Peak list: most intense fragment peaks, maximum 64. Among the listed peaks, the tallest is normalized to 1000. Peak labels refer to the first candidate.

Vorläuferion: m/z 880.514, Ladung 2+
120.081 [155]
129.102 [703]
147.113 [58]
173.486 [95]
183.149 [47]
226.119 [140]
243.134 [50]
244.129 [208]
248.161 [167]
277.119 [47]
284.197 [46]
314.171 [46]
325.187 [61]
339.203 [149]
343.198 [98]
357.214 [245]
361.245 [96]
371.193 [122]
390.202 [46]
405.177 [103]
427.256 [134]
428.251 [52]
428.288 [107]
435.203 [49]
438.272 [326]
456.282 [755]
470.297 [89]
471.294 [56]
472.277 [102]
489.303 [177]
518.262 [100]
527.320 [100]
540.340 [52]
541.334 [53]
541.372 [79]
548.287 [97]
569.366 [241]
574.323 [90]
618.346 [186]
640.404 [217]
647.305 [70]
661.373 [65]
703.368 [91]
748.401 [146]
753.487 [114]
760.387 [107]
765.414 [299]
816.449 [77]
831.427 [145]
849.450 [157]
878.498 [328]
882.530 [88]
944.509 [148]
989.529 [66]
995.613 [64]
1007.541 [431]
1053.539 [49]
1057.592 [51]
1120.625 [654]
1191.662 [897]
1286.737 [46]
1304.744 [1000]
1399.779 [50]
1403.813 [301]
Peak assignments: imm F 120.081 | y1-H2O 129.102 | y1 147.113 | int. LE 243.134 | int. DK 244.129 | y2 248.161 | int. FE 277.119 | int. VLA 284.197 | int. ALE 314.171 | b3-H2O 339.203 | int. DKV 343.198 | b3 357.214 | y3 361.245 | int. EQI 371.193 | int. ELF 390.202 | int. FEQ 405.177 | int. LALE 427.256 | a4 428.288 | b4-H2O 438.272 | b4 456.282 | y4-H2O 471.294 | y4-NH3 472.277 | y4 489.303 | int. LFEQ 518.262 | a5 541.372 | b5 569.366 | y5 618.346 | b6 640.404 | b7 753.487 | y6 765.414 | y7 878.498 | b8 882.530 | y8-H2O 989.529 | b9 995.613 | y8 1007.541 | y9 1120.625 | y10 1191.662 | y11-H2O 1286.737 | y11 1304.744 | b12 1399.779 | y12 1403.813
Best match: LDKVLALELFEQITK
Est. probability: 0.99
Other possibilities: none in contention
Calculated mass: 1759.0131 Da; Backbone bonds with an ion: 12 of 14; Taxon: Homo sapiens; Observed mass: 1759.013 Da
Likely also present: KLADQC[Carbamidomethyl]TGLQGFLVFHSFGGGTGSGFTSLLMER (4+), giving b4 428.251 | y3 435.203 | y4 548.287 | y5 661.373 | y6 748.401 | y7 849.450 | y9 1053.539

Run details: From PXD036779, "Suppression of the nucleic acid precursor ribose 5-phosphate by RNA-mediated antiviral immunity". The sample was obtained from Homo sapiens. The study asks how the antiviral kinase PKR changes host glucose metabolism, and proposes that it phosphorylates and inhibits ribose 5-phosphate isomerase A (RPIA). In this proteomics part, split-Venus-tagged RPIA was co-expressed in PKR-suppressed HEK293 cells with either wild-type PKR or kinase-dead PKR (K296R). Complexes were captured by GFP-Trap to map phosphorylated residues. Experimental condition: strain: HEK293 (PKR suppressed); material: cells; time: 48 h after transfection; extract: GFP-Trap pull-down, tryptic digest. Protease: trypsin. Instrument used: Orbitrap Fusion.